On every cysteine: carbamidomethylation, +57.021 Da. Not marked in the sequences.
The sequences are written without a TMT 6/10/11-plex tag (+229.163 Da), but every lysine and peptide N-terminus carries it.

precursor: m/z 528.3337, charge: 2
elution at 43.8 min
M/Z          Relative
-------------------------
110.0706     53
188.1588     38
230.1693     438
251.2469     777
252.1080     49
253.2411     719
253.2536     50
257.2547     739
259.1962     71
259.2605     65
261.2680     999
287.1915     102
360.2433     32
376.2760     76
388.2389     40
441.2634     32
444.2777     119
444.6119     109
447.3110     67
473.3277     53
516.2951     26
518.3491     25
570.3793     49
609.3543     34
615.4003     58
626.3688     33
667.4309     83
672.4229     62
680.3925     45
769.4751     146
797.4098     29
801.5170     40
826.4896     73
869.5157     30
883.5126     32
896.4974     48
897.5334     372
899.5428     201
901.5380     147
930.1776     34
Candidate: GPGPAAK, 0.90
Formula: C42[13C]8H84N10[15N]2O12
Theoretical neutral mass: 1054.6541 Da
Bonds covered: 6 of 6
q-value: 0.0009
Neutral mass: 1054.653 Da
Residues the ladder does not order: none
Annotation: tag ion (230.17), a1 (259.20), b1 (287.19), y1 (376.28), b3 (441.26), y2 (447.31), y3 (518.35), b5 (609.35), y4 (615.40), y5 (672.42), b6 (680.39), y6 (769.48)

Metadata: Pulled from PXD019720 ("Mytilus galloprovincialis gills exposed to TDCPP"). The biological material was derived from Mytilus galloprovincialis. Recorded for this sample: run type: fraction series; material: gills; mixed conditions: control, solvent control (acetone) and TDCPP 10 µg/L at 7 and 28 days; extract: high pH reversed-phase peptide fraction; fraction: fraction 5. Proteins were subjected to digestion with trypsin. Mass spectrometer: LTQ Orbitrap Elite.